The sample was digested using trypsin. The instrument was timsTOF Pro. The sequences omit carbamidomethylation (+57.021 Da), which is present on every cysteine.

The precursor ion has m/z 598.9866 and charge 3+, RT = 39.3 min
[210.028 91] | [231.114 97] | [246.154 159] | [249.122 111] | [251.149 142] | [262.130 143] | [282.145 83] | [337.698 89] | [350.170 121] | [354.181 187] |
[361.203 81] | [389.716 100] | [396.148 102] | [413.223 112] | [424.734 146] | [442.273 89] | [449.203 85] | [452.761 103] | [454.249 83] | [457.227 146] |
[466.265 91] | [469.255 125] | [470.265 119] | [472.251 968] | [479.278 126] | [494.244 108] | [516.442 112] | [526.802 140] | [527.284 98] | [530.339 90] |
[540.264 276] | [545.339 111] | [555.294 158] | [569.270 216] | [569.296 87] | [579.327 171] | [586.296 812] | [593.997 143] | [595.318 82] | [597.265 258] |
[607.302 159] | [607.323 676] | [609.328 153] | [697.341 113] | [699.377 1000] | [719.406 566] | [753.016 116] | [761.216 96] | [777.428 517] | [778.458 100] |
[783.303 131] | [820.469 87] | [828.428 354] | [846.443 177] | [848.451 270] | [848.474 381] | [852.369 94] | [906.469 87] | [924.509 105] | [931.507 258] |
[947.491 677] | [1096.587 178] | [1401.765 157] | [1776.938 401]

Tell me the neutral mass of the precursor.
Computed: 1793.938 Da. Method: (m/z − 1.00728) × 3.

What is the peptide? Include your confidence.
LHGGLEIGATFLNPEAR
Confidence in the match: confident, 99%

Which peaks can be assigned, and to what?
246.154 y2
472.251 y4
586.296 y5
699.377 y6
846.443 y7
947.491 y8
251.149 b2
607.323 b6
777.428 b8
848.451 b9
424.734 b9++
1096.587 b11
454.249 y4-H2O
569.270 y5-NH3
828.428 y7-H2O
931.507 b10-H2O
579.327 a6
820.469 a9
231.114 internal TF-H2O
249.122 internal TF

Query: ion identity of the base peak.
The signal at m/z 699.377 is annotated y6: the last 6 residues (LNPEAR), charge 1+.